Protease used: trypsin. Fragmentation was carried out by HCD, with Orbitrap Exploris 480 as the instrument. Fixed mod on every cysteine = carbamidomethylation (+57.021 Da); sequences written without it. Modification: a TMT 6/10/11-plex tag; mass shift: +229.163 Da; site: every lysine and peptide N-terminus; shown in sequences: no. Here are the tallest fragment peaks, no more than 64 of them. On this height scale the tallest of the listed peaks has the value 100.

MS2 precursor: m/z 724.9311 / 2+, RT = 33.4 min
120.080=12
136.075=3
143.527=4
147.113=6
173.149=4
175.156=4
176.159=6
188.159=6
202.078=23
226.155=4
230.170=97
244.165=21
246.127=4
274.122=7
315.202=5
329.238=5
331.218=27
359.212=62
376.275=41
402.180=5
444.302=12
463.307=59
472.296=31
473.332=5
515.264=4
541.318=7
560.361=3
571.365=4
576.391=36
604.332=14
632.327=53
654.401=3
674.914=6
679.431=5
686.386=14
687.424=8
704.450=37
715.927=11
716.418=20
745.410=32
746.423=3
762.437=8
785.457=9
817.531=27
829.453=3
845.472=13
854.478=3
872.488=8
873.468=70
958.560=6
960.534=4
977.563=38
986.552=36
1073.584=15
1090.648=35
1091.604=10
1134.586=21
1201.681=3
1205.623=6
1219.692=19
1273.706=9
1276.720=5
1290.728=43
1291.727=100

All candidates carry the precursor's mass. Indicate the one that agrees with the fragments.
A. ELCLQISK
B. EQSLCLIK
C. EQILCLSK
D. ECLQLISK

Candidate A. Matched ions (b and y): 14 for A, 4 for B, 8 for C and 10 for D.

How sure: high, 99%
Labelled peaks:
y1 376.275
y2 463.307
y3 576.391
y4 704.450
y5 817.531
y6 977.563
y7 1090.648
b1 359.212
b2 472.296
b3 632.327
b4 745.410
b5 873.468
b6 986.552
b7 1073.584
y4-NH3 687.424
y6-NH3 960.534
a1 331.218
a2 444.302
a3 604.332
a5 845.472
a6 958.560
p-H2O^2 715.927
p-NH3^2 716.418
int LC-CO 246.127
int LC 274.122
int CLQ 402.180
int LCLQ 515.264
tag ion 230.170